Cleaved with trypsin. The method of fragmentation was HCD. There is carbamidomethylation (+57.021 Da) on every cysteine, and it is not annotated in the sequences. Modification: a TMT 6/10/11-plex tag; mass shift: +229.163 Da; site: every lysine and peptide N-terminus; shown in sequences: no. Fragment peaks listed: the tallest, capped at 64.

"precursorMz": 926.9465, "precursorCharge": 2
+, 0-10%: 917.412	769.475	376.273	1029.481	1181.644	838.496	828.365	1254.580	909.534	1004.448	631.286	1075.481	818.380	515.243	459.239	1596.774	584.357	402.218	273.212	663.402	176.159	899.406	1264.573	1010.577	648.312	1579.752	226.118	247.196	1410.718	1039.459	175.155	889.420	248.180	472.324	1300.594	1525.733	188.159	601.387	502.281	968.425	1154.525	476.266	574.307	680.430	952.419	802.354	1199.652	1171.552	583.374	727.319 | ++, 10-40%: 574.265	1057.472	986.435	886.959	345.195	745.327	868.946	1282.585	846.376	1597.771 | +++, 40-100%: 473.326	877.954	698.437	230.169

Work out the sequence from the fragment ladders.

Since the precursor at m/z 926.9465 has charge 2+, its neutral mass is 1851.878 Da.

y fragments, read from the C-terminus, starting with one water and one proton (19.018):
y1 376.273: +357.255 = K(+229.16)
y2 473.326: +97.053 = P
y3 601.387: +128.061 = Q
y4 698.437: +97.050 = P
y5 769.475: +71.038 = A
Whole peptide (MH+) minus the last y ion: 1083.41 = an open gap

b ions read from the N-terminal end; the starting point is a proton (1.007):
b1 345.195: +344.188 = D with the terminal +229.16
b2 402.218: +57.023 = G
b3 459.239: +57.021 = G
b4 574.265: +115.026 = D
b5 631.286: +57.021 = G
b6 745.327: +114.041 = N
b7 846.376: +101.049 = T
b8 917.412: +71.036 = A

Between the cleavages of b 917.412 and y 769.475, by the precursor mass: 167.01 = S(+79.97)

So the match is DGGDGNTAS[Phospho]APQPK, and its mass works out to 1851.877 Da.

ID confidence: near certain, 99%
Assignments: [(226.118, "internal PQ"), (230.169, "intact tag"), (345.195, "b1"), (376.273, "y1"), (402.218, "b2"), (459.239, "b3"), (473.326, "y2"), (574.265, "b4"), (583.374, "y3-H2O"), (584.357, "y3-NH3"), (601.387, "y3"), (631.286, "b5"), (680.430, "y4-H2O"), (698.437, "y4"), (727.319, "b6-H2O"), (745.327, "b6"), (769.475, "y5"), (818.380, "a7"), (828.365, "b7-H2O"), (838.496, "y6-H3PO4"), (846.376, "b7"), (877.954, "precursor-H3PO4²⁺"), (889.420, "a8"), (899.406, "b8-H2O"), (909.534, "y7-H3PO4"), (917.412, "b8"), (986.435, "b9-H3PO4"), (1010.577, "y8-H3PO4"), (1057.472, "b10-H3PO4"), (1154.525, "b11-H3PO4"), (1181.644, "y10-H3PO4"), (1282.585, "b12-H3PO4"), (1410.718, "y13-H3PO4")]